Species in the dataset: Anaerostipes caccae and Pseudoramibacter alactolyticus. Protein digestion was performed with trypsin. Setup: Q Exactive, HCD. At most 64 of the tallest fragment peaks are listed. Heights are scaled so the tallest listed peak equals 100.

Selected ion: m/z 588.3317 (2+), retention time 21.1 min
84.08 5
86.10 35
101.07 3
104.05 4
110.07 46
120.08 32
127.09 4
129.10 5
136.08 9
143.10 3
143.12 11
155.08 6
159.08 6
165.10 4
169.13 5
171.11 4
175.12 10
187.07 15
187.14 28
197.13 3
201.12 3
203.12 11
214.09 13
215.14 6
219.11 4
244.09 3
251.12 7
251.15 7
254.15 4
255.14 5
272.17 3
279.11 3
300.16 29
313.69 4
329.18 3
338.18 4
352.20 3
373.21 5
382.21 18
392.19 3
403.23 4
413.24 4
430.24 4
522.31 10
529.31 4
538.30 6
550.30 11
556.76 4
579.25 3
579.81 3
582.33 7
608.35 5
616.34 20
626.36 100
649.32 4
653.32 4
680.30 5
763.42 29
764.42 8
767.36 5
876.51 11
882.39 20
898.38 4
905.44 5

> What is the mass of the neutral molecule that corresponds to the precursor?
Result 1174.649 Da; calc: (m/z − 1.00728) × 2.

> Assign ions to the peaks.
626.36 y6, 110.07 imm. H, 86.10 imm. L/I, 763.42 y7, 300.16 b3, 382.21 y7^2+, 187.07 b2, 550.30 b5, 876.51 y8, 522.31 y10-NH3^2+, 175.12 y1, 251.15 internal LH, 159.08 a2, 373.21 y7-H2O^2+, 169.13 internal PV-CO, 255.14 y2-NH3, 608.35 y6-H2O, 430.24 y4, 313.69 y6^2+, 413.24 b4, 529.31 y5, 254.15 internal PVG, 272.17 a3, 197.13 internal PV, 579.81 p-NH3^2+

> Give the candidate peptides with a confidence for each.
1) DALLHPVGTPR (high, 99%)

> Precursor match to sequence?
Error in ppm: +2.5 (calculated m/z 588.3302).